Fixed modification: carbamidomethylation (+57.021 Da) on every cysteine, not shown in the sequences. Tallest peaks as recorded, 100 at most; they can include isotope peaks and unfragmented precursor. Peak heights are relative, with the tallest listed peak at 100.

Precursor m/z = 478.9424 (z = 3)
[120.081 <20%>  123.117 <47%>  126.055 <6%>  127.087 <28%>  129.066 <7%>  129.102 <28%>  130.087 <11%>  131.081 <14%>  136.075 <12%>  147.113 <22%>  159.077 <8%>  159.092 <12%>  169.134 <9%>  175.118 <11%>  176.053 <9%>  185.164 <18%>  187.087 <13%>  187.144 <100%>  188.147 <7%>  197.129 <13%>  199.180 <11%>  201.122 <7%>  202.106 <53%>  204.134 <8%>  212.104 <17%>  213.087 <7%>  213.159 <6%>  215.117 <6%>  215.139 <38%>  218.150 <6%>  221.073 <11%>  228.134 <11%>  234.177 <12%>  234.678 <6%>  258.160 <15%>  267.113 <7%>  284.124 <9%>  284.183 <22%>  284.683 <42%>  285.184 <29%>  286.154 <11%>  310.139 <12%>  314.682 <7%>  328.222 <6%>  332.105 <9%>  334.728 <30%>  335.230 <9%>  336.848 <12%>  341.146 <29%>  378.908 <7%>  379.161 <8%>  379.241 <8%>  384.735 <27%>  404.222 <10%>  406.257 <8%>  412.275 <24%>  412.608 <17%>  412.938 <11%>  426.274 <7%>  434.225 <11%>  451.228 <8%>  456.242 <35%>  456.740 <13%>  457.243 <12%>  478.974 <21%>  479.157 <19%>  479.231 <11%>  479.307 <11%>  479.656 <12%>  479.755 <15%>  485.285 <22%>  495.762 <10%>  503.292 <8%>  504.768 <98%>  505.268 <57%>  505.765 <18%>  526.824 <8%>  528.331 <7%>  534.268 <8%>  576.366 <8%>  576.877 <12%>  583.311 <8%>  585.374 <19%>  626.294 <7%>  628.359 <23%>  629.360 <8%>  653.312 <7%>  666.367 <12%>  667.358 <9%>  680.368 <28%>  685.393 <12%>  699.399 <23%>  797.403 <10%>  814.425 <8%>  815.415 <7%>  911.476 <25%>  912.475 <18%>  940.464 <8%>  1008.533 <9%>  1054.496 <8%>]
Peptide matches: {"TLIVPPDAPMRPK": "very strong, 99%"}
PTMs: none; Chemical formula: C65H111N17O17S; Theoretical neutral mass: 1433.8065 Da; Precursor mass error: -0.8 ppm; Share of listed intensity explained: 38%; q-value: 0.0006; Order not shown by the fragments: T1-L2, P9-P12
Fragment annotation:
mz,ion
129.102,y1-H2O
130.087,y1-NH3
147.113,y1
187.144,a2
188.147,a2 isotope
197.129,b2-H2O
215.139,b2
284.124,PDA internal
310.139,PPD internal
314.682,y5²⁺
328.222,b3
456.242,y8²⁺
456.740,y8²⁺ isotope
457.243,y8²⁺ 2nd isotope
495.762,y9-H2O²⁺
504.768,y9²⁺
505.268,y9²⁺ isotope
505.765,y9²⁺ 2nd isotope
628.359,y5
629.360,y5 isotope
699.399,y6
797.403,y7-NH3
814.425,y7
911.476,y8
912.475,y8 isotope
1008.533,y9

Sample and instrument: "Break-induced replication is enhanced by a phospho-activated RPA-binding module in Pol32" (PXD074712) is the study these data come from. Species in the dataset: Escherichia coli and Saccharomyces cerevisiae. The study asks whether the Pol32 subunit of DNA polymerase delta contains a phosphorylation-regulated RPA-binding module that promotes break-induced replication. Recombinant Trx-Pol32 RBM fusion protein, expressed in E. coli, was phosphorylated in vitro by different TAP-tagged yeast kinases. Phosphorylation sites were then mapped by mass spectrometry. The sample: material: recombinant Trx-Pol32 RBM (aa 248-264) fusion protein expressed in E. coli; treatment: in vitro kinase reaction with TAP-tagged Cdc7. Proteolytic enzyme: trypsin. For these measurements the instrument was Orbitrap Exploris 480 and fragmentation was done by HCD.